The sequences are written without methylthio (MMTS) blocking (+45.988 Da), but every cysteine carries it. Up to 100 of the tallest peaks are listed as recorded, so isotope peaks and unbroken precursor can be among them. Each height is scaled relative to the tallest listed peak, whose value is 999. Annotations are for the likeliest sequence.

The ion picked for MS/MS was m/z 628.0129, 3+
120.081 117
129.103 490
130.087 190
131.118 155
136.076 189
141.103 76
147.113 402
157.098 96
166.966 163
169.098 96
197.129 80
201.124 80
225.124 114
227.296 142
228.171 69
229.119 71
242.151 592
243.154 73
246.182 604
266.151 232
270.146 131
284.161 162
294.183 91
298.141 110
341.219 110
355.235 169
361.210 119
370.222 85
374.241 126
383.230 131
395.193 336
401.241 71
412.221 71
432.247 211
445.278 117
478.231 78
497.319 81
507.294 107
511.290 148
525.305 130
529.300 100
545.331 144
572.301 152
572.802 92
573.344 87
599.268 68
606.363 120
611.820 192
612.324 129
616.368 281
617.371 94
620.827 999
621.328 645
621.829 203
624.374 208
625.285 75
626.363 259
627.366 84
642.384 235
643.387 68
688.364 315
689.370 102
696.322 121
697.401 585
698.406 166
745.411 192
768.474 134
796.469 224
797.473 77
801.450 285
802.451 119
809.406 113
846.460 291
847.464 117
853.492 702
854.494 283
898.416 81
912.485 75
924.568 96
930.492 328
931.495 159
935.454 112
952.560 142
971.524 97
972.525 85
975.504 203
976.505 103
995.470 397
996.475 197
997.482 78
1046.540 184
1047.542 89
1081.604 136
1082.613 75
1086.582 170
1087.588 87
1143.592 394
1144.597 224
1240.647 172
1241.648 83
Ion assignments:
y(1)+ +K	147.113
y(2)+ +V	246.182
y(4)+ +GA	374.241
y(5)+ +A	445.278
y(7)+ +DQ	688.364
y(8)+ +L	801.450
y(9)+ +E	930.492
y(11)+ +GV	1086.582
b(4)+	497.319
b(5)+ +E	626.363
b(6)+ +A	697.401
b(7)+ +V	796.469
b(8)+ +G	853.492
b(9)+ +V	952.560
b(10)+ +E	1081.604
y(1)-H2O+	129.103
y(1)-NH3+	130.087
y(2)-H2O+	228.171
y(9)-H2O+	912.485
a(7)+	768.474
a(9)+	924.568
int(LNL)	341.219
b(5)+ isotope	627.366
y(7)+ isotope	689.370
b(6)+ isotope	698.406
b(7)+ isotope	797.473
y(8)+ isotope	802.451
b(8)+ isotope	854.494
y(9)+ isotope	931.495
b(10)+ isotope	1082.613
y(11)+ isotope	1087.588
Plausible peptides: {"RLNLEAVGVELDQAGAVK": "90%"}
Mods: none
Molecular formula: C81H140N24O27
Calculated mass: 1881.0320 Da
Cleavages seen: 12 of 17
Precursor neutral mass: 1881.017 Da

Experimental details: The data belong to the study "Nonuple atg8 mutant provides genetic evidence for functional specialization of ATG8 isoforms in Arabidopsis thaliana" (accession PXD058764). The origin of the sample is Arabidopsis thaliana. Conditions of this sample: strain: Col-0; material: seedlings, 7-day-old; extract: streptavidin pull-down of biotinylated proteins, on-bead trypsin digest. Enzymatic digestion was performed using trypsin. Tandem mass spectra were obtained on Orbitrap Exploris 480 by means of HCD fragmentation.